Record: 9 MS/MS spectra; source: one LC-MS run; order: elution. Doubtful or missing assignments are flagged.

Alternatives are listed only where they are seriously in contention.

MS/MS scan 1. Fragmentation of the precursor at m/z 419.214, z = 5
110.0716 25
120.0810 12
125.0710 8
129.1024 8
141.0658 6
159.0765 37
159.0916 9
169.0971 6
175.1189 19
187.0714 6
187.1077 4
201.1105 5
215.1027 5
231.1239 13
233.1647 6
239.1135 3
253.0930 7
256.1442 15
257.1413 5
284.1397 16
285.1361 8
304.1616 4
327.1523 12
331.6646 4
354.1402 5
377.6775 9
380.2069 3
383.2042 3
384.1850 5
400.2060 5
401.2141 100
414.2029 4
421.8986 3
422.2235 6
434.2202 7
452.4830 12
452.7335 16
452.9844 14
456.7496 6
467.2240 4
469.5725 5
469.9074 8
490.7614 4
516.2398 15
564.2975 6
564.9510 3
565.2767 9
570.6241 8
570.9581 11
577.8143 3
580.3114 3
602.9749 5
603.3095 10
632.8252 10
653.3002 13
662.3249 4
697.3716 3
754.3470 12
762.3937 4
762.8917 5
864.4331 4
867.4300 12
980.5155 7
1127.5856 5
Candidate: VDAPWMKHFILTHDPER
Match confidence: 0.99
Calculated monoisotopic mass: 2091.0360 Da
Taxon: Homo sapiens
Observed mass: 2091.034 Da
Matched peaks:
y1: 175.1189
y2: 304.1616
y3: 401.2141
y3++: 201.1105
y4: 516.2398
y5: 653.3002
y5++: 327.1523
y6: 754.3470
y6++: 377.6775
y7: 867.4300
y7++: 434.2202
y8: 980.5155
y8++: 490.7614
y9: 1127.5856
y9++: 564.2975
y10++: 632.8252
y10+++: 422.2235
y12++: 762.3937
y13+++: 570.6241
y14+++: 602.9749
b2: 215.1027
y3-H2O: 383.2042
y3-NH3: 384.1850
a2: 187.1077
internal DA-CO: 159.0765
internal AP: 169.0971
internal DA: 187.0714
internal TH: 239.1135
internal HD: 253.0930
internal PW-CO: 256.1442
internal HF-CO: 257.1413
internal PW: 284.1397
internal HF: 285.1361
internal THD: 354.1402
internal LTHD: 467.2240
H immonium: 110.0716
F immonium: 120.0810
W immonium: 159.0916
y13+++ isotope: 570.9581
y14+++ isotope: 603.3095
y12++ isotope: 762.8917

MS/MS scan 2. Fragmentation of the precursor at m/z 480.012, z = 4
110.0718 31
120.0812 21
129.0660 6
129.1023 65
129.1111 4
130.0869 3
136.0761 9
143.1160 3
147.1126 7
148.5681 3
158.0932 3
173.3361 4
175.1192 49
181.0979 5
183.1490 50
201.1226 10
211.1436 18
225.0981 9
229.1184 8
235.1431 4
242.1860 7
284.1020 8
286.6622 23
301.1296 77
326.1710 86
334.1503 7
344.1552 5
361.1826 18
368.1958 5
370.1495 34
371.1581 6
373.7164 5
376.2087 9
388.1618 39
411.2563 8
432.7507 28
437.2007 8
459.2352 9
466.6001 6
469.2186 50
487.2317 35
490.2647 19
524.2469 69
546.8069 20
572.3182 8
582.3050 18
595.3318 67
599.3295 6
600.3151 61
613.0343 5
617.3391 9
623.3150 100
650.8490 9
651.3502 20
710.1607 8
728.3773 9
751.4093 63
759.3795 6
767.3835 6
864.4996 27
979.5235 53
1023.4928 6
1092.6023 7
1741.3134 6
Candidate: YHSVLQPLDIKVYADR
Match confidence: 0.99
Calculated monoisotopic mass: 1916.0156 Da
Taxon: Homo sapiens
Observed mass: 1916.019 Da
Matched peaks:
y1: 175.1192
y3: 361.1826
y3++: 181.0979
y4: 524.2469
y5: 623.3150
y6: 751.4093
y6++: 376.2087
y7: 864.4996
y7++: 432.7507
y8: 979.5235
y8++: 490.2647
y9: 1092.6023
y9++: 546.8069
y10++: 595.3318
b2: 301.1296
b3: 388.1618
b4: 487.2317
b5: 600.3151
b6: 728.3773
y1-NH3: 158.0932
y3-NH3: 344.1552
y11-NH3++: 650.8490
b3-H2O: 370.1495
b4-H2O: 469.2186
b5-H2O: 582.3050
a4: 459.2352
a5: 572.3182
internal PL-CO: 183.1490
internal LD-CO: 201.1226
internal PL: 211.1436
internal HS: 225.0981
internal LD: 229.1184
internal IK: 242.1860
internal PLD: 326.1710
H immonium: 110.0718
Y immonium: 136.0761

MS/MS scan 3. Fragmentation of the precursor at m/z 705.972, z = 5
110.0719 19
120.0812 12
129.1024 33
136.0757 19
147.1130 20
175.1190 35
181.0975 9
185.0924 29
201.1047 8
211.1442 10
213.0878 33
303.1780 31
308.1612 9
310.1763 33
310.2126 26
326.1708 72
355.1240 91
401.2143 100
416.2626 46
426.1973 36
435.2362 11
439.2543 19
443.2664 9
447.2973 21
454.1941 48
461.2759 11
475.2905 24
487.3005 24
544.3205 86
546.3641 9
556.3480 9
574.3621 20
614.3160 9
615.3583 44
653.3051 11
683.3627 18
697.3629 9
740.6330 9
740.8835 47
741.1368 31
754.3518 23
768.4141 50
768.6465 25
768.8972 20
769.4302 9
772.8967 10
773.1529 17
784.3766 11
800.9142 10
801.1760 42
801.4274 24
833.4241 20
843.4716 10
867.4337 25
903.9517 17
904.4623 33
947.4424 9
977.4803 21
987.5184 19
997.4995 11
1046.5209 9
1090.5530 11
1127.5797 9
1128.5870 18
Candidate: DPLLQPGRGQIMKVDAPWMKHFILTHDPER
Match confidence: 0.90
Calculated monoisotopic mass: 3524.8173 Da
Taxon: Homo sapiens
Observed mass: 3524.824 Da
Matched peaks:
y1: 175.1190
y3: 401.2143
y5: 653.3051
y6: 754.3518
y7: 867.4337
y9: 1127.5797
y14++: 903.9517
y17++: 1046.5209
b2: 213.0878
b3: 326.1708
b4: 439.2543
b3-H2O: 308.1612
a2: 185.0924
internal FILT: 475.2905
H immonium: 110.0719
F immonium: 120.0812

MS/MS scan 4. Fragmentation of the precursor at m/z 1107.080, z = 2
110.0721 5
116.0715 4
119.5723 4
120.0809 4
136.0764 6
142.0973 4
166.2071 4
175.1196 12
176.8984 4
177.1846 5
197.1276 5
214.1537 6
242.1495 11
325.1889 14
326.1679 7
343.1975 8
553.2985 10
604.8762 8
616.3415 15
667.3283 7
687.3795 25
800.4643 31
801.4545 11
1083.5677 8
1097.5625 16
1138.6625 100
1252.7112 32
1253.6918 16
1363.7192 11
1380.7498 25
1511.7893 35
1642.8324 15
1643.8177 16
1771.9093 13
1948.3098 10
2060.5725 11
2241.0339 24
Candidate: QLTVQMMQNPQILAALQER as its M+1 isotope
Match confidence: 0.75
Could also be: QLTVQ(deam)MMQNPQILAALQER, 0.15
Taxon: Homo sapiens
Observed mass: 2212.145 Da (M+1 peak)
Matched peaks for the first candidate:
y1: 175.1196
y5: 616.3415
y6: 687.3795
y7: 800.4643
y10: 1138.6625
y11: 1252.7112
y12: 1380.7498
y13: 1511.7893
y14: 1642.8324
b2: 242.1495
b3: 343.1975
y12-NH3: 1363.7192
b3-H2O: 325.1889
b3-NH3: 326.1679
b5-NH3: 553.2985
a2: 214.1537
precursor-H2O++: 1097.5625

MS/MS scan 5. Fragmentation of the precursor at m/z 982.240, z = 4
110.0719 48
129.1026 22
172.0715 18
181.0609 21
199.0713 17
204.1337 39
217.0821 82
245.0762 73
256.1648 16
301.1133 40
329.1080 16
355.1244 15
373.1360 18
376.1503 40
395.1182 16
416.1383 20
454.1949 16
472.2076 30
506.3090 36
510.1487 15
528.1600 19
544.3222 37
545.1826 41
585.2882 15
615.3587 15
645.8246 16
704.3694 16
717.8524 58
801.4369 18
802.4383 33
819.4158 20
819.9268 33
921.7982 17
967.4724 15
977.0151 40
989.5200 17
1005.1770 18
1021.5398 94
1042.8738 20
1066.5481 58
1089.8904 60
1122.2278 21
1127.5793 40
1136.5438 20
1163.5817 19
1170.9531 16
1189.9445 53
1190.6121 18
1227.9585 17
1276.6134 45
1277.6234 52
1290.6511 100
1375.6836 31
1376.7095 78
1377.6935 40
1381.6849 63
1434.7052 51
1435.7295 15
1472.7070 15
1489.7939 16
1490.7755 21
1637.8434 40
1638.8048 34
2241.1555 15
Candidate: DENGEIAAIIHPNLQDQDWKPLHPGDPMFLTLDGK as its M+1 isotope
Match confidence: 0.90
Calculated monoisotopic mass: 3923.9152 Da
Taxon: Homo sapiens
Observed mass: 3924.931 Da (M+1 peak)
Matched peaks:
y2: 204.1337
y9: 1021.5398
y10: 1136.5438
y12: 1290.6511
y12++: 645.8246
y15: 1637.8434
y15++: 819.4158
y24++: 1381.6849
y29+++: 1089.8904
y30+++: 1127.5793
b2: 245.0762
b4: 416.1383
b5: 545.1826
b11: 1163.5817
y1-H2O: 129.1026
b5-NH3: 528.1600
a2: 217.0821
internal IAA: 256.1648
internal ENG: 301.1133
H immonium: 110.0719

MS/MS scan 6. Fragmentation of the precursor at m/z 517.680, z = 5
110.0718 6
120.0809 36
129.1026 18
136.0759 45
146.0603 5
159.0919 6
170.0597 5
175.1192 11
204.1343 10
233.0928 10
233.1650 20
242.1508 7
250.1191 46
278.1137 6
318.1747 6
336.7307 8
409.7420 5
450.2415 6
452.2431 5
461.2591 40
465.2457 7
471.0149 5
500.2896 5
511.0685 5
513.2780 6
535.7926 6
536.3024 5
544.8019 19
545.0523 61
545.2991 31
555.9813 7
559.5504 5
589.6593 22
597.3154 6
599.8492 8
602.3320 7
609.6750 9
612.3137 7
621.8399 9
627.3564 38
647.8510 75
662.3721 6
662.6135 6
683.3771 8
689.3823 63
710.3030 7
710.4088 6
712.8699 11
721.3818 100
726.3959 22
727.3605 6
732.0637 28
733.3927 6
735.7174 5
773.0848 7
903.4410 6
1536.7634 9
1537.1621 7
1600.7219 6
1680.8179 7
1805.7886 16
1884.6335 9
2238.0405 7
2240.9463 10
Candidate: NYLQWLTERLTERGVKFFQR
Match confidence: 0.90
Calculated monoisotopic mass: 2583.3710 Da
Taxon: Homo sapiens
Observed mass: 2583.364 Da
Matched peaks:
y1: 175.1192
y3: 450.2415
y4: 597.3154
y13+++: 555.9813
y14+++: 589.6593
y15+++: 627.3564
y16+++: 689.3823
y17+++: 732.0637
b2: 278.1137
a2: 250.1191
F immonium: 120.0809
Y immonium: 136.0759
W immonium: 159.0919

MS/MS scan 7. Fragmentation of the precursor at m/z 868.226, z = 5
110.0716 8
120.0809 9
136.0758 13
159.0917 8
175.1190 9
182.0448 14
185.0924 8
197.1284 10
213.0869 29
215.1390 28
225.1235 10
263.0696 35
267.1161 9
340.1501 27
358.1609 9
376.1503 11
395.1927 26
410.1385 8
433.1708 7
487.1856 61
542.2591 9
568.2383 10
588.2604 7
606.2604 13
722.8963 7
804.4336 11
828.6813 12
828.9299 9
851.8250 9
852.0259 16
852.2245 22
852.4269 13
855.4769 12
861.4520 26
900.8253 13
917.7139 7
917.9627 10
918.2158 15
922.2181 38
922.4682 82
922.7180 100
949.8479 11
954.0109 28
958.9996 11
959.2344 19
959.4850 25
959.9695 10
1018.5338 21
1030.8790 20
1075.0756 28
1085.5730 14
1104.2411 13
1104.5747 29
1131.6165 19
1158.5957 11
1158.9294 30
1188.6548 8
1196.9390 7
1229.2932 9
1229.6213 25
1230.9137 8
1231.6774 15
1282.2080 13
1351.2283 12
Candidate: ELDM(ox)FPDYGYGWFHTSLILEGKNYLQWLTERLTER
Match confidence: 0.99
Calculated monoisotopic mass: 4336.0939 Da
Taxon: Homo sapiens
Observed mass: 4336.094 Da
Matched peaks:
y1: 175.1190
y11++: 722.8963
y12++: 804.4336
y13++: 861.4520
y15++: 954.0109
y16++: 1018.5338
y17++: 1075.0756
y18++: 1131.6165
y20++: 1231.6774
y21++: 1282.2080
y22+++: 900.8253
y23+++: 949.8479
y25+++: 1030.8790
y27+++: 1104.2411
y28+++: 1158.5957
y29+++: 1196.9390
y30+++: 1229.2932
b3: 358.1609
b2-H2O: 225.1235
b3-H2O: 340.1501
b4-H2O: 487.1856
a2: 215.1390
internal PDY: 376.1503
internal DM(ox)F: 410.1385
internal PDYG: 433.1708
H immonium: 110.0716
F immonium: 120.0809
Y immonium: 136.0758
W immonium: 159.0917
y27+++ isotope: 1104.5747
y28+++ isotope: 1158.9294
y30+++ isotope: 1229.6213

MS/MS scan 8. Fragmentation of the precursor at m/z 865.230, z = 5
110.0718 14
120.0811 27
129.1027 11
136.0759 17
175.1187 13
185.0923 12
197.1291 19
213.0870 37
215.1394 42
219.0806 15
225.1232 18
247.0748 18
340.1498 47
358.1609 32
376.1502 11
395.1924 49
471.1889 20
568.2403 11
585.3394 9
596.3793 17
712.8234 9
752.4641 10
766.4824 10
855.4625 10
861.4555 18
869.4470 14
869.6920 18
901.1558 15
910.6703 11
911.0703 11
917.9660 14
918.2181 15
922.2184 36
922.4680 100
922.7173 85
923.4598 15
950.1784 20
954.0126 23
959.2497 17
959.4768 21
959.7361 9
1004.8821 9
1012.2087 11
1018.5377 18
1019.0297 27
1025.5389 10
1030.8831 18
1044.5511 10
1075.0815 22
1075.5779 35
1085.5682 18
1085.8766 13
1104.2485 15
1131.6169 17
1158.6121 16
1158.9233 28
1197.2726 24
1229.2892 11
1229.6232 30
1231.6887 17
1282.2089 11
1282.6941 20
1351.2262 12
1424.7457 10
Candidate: ELDMFPDYGYGWFHTSLILEGKNYLQWLTERLTER as its M+1 isotope
Match confidence: 0.90
Calculated monoisotopic mass: 4320.0990 Da
Taxon: Homo sapiens
Observed mass: 4321.114 Da (M+1 peak)
Matched peaks:
y1: 175.1187
y13++: 861.4555
y15++: 954.0126
y16++: 1018.5377
y17++: 1075.0815
y18++: 1131.6169
y20++: 1231.6887
y21++: 1282.2089
y25+++: 1030.8831
y27+++: 1104.2485
y28+++: 1158.6121
y30+++: 1229.2892
b3: 358.1609
b2-H2O: 225.1232
b3-H2O: 340.1498
b4-H2O: 471.1889
a2: 215.1394
internal PDY: 376.1502
H immonium: 110.0718
F immonium: 120.0811
Y immonium: 136.0759
y17++ isotope: 1075.5779
y30+++ isotope: 1229.6232

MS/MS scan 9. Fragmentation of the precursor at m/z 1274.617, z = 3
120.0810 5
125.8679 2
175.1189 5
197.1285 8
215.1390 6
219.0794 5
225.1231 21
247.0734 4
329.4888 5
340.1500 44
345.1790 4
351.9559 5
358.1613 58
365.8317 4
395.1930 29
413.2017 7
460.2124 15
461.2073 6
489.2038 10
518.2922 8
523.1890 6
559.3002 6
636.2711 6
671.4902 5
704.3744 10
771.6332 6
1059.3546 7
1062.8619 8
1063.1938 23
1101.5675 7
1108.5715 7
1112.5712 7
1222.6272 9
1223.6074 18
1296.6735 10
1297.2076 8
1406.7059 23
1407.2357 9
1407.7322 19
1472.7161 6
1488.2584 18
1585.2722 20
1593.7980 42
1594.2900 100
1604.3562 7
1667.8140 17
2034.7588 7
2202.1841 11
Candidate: ELDMFPDYGYGWFHTSLILEGKNYLQWLTER
Match confidence: 0.90
Calculated monoisotopic mass: 3820.8236 Da
Taxon: Homo sapiens
Observed mass: 3820.829 Da
Matched peaks:
y1: 175.1189
y4: 518.2922
y5: 704.3744
y8: 1108.5715
y9: 1222.6272
y11: 1407.7322
y26++: 1593.7980
b3: 358.1613
b4: 489.2038
b5: 636.2711
y26-NH3++: 1585.2722
b2-H2O: 225.1231
b3-H2O: 340.1500
a2: 215.1390
a4: 461.2073
internal DM-CO: 219.0794
internal DM: 247.0734
F immonium: 120.0810
y26++ isotope: 1594.2900

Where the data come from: Sample: Homo sapiens. Proteolysis: trypsin. The experiment used HCD for fragmentation.